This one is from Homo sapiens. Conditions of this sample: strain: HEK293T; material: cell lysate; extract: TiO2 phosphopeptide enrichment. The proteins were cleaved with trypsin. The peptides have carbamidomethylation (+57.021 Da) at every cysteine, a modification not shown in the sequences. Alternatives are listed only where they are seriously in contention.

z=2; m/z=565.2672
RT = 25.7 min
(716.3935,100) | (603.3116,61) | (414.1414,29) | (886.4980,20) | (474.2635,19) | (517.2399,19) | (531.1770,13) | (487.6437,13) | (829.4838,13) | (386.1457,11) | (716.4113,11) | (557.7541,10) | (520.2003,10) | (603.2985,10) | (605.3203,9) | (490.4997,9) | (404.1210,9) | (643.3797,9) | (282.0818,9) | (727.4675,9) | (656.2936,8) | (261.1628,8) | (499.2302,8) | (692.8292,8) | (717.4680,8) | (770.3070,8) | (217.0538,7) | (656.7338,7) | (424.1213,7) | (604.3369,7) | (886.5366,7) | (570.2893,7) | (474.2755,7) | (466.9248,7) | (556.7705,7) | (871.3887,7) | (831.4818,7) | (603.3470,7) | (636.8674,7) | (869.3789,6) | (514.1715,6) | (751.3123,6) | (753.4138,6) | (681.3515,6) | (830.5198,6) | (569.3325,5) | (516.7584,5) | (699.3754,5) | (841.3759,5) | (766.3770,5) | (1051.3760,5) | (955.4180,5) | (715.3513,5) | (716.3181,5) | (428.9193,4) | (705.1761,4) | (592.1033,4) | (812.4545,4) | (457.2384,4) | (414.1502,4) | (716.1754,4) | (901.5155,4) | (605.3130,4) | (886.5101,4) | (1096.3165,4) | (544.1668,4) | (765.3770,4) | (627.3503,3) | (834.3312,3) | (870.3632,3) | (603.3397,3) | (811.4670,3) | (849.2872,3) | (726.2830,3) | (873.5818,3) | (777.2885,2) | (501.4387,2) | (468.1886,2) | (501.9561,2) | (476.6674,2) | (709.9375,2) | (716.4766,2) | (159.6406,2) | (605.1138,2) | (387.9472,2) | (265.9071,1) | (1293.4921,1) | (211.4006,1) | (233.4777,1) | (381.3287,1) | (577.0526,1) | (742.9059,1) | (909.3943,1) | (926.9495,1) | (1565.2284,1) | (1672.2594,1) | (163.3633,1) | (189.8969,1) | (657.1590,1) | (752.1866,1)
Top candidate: Y[Phospho]GIIENVNK - 99%
Elemental formula: C47H77N12O18P
Calculated monoisotopic mass: 1128.5216 Da
Precursor error: -1.6 ppm
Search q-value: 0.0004
Protein match: Meiosis-specific coiled-coil domain-containing protein MEIOC (MEIOC, A2RUB1)
Organism: Homo sapiens
Annotated peaks: y4+ (474.2635), y5+ +E (603.3116), y6+ +I (716.3935), y7+ +I (829.4838), y8+ +G (886.4980), b3+ +Y[Phospho]GI (414.1414), b6+ +IEN (770.3070), b7+ +V (869.3789), y4-NH3+ (457.2384), y6-NH3+ (699.3754), y7-H2O+ (811.4670), y7-NH3+ (812.4545), a3+ (386.1457)